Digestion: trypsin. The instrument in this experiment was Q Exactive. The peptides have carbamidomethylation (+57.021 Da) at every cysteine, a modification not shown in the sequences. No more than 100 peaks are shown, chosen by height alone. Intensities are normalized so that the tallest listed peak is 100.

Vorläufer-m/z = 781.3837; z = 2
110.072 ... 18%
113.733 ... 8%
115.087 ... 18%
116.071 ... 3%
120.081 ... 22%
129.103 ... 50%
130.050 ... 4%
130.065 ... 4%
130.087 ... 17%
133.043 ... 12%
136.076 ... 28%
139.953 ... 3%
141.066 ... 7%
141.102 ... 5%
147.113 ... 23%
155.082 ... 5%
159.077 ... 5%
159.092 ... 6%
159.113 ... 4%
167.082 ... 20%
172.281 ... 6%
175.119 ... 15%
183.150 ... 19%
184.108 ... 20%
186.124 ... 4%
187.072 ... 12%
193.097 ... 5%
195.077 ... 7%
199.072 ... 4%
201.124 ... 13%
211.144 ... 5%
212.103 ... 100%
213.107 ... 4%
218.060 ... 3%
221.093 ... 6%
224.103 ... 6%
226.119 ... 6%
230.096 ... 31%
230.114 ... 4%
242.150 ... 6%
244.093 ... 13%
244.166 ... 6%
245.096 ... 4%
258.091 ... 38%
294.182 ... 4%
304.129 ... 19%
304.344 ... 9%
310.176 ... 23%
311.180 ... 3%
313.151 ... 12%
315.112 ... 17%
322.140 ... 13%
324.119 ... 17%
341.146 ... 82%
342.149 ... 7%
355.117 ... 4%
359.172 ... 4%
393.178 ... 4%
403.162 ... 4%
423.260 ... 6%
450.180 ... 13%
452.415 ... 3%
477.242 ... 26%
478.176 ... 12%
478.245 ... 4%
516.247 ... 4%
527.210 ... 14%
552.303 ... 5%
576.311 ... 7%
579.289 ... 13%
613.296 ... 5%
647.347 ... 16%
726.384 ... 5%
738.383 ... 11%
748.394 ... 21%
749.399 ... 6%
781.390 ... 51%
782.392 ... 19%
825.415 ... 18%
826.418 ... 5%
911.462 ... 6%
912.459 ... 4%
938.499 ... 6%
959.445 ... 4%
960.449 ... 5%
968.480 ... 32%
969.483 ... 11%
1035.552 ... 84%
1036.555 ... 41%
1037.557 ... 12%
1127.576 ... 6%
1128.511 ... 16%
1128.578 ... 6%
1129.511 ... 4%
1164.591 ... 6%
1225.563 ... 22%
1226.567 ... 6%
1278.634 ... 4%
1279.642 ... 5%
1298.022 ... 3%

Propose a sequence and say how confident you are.
ADPNEPISWELYK
Reliability: secure

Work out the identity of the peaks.
| m/z | ion |
|---|---|
| 147.113 | y1 |
| 310.176 | y2 |
| 423.260 | y3 |
| 552.303 | y4 |
| 738.383 | y5 |
| 825.415 | y6 |
| 938.499 | y7 |
| 1035.552 | y8 |
| 1164.591 | y9 |
| 1278.634 | y10 |
| 187.072 | b2 |
| 527.210 | b5 |
| 129.103 | y1-H2O |
| 130.087 | y1-NH3 |
| 159.077 | a2 |
| 341.146 | PNE internal |
| 403.162 | SWE internal |
| 516.247 | ISWE internal |
| 613.296 | PISWE internal |
| 726.384 | PISWEL internal |
| 136.076 | Y immonium |
| 159.092 | W immonium |
| 311.180 | y2 isotope |
| 342.149 | PNE internal isotope |
| 826.418 | y6 isotope |
| 1036.555 | y8 isotope |
| 1037.557 | y8 2nd isotope |
| 1279.642 | y10 isotope |